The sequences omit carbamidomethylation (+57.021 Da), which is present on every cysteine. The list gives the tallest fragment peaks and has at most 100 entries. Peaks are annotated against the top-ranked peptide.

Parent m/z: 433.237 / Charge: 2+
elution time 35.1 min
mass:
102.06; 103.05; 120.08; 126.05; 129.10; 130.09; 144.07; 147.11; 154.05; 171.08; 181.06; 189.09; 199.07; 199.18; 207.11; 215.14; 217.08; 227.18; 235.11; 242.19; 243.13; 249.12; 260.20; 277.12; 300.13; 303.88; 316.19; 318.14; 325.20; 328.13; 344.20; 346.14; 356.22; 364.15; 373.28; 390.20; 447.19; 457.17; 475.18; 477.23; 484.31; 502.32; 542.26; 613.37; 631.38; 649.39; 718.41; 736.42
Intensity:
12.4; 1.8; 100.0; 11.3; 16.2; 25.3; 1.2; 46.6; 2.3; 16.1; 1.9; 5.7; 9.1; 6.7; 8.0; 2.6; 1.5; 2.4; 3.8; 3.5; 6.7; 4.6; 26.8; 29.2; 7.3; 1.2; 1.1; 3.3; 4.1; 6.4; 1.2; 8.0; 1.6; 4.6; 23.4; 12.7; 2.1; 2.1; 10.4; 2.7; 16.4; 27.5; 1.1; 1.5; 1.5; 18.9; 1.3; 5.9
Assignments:
120.08,imm. F
147.11,y(1)
277.12,FE internal
502.32,y(4)
260.20,y(2)
130.09,y(1)-NH3
373.28,y(3)
649.39,y(5)
484.31,y(4)-H2O
129.10,y(1)-H2O
390.20,FEL internal
102.06,a(1)
475.18,b(4)-H2O
199.07,b(2)-H2O
207.11,SF-CO internal
346.14,b(3)-H2O
243.13,EL internal
199.18,LI-CO internal
736.42,y(6)
189.09,a(2)
249.12,FE-CO internal
364.15,b(3)
325.20,y(5)++
235.11,SF internal
242.19,y(2)-H2O
477.23,SFEL internal
215.14,EL-CO internal
227.18,LI internal
356.22,ELI internal
217.08,b(2)
631.38,y(5)-H2O
718.41,y(6)-H2O
316.19,y(5)-H2O++
Putative IDs:
#1 ESFELIK, probability 99%
Theoretical neutral mass: 864.4593 Da; Explained intensity: 88%; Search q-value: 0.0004; Taxon: Homo sapiens; Neutral mass: 864.459 Da

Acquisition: Organism of origin: Homo sapiens. Sample details: material: right atrium biopsy; clinical group: mitral valve regurgitation; fraction: 12. Digestion of the proteins employed trypsin. Setup: Q Exactive, HCD.